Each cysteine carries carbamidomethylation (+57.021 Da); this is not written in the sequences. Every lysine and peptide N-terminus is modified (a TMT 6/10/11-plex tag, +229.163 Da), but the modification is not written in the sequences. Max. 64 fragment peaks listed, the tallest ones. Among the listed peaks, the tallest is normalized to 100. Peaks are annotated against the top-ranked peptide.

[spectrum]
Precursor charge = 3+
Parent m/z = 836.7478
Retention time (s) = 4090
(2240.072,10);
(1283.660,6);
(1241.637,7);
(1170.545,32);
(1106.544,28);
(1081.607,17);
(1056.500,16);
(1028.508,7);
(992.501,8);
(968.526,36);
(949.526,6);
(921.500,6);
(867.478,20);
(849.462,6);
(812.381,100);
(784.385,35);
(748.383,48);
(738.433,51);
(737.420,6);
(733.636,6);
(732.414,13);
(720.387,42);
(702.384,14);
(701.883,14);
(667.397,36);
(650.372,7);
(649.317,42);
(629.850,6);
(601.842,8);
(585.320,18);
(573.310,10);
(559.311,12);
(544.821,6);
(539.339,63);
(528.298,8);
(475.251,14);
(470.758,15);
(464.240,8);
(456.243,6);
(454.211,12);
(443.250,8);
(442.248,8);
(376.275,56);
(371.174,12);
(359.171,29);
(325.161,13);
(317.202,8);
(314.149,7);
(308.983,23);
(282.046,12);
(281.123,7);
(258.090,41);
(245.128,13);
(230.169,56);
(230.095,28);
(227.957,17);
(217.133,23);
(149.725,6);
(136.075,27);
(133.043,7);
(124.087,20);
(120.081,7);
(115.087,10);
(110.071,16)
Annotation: 376.275 = y1 +K, 539.339 = y2 +Y, 667.397 = y3 +Q, 738.433 = y4 +A, 867.478 = y5 +E, 968.526 = y6 +T, 1081.607 = y7 +L, 1241.637 = y8 +C, 317.202 = b1 +S, 464.240 = b2 +M[Oxidation], 649.317 = b4 +QG, 812.381 = b5 +Y, 1056.500 = b7 +PF, 1170.545 = b8 +N, 650.372 = y3-NH3, 849.462 = y5-H2O, 528.298 = b3-CH4SO, 585.320 = b4-CH4SO, 748.383 = b5-CH4SO, 992.501 = b7-CH4SO, 1106.544 = b8-CH4SO, 784.385 = a5, 1028.508 = a7, 217.133 = int PF-CO, 230.095 = int PC-CO, 245.128 = int PF, 258.090 = int PC, 359.171 = int PFN, 371.174 = int PCL, 120.081 = imm. F, 133.043 = imm. C(cam), 136.075 = imm. Y, 230.169 = intact tag
Match: SM[Oxidation]QGYPFNPCLTEAQYK
Assignment confidence: 99%
Calculated monoisotopic mass: 2507.2231 Da | Share of listed intensity explained: 71% | Protein: Arginine kinase 1 (Argk1, P48610) | Location: 130-146 | Taxon: Drosophila melanogaster | Observed mass: 2507.222 Da | Residues whose order the peaks leave open: Q3-G4, P6-F7

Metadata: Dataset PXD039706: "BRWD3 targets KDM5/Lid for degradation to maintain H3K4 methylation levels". The sample under study is from Drosophila melanogaster. Sample conditions: material: embryos; time: 18-24 h after egg laying; extract: anti-HA immunoprecipitation; mixed conditions: BRWD3-HA IP and Oregon-R control IP, 3 replicates each. Digestion of the proteins employed trypsin. Precursors were fragmented using HCD; instrument: Orbitrap Fusion.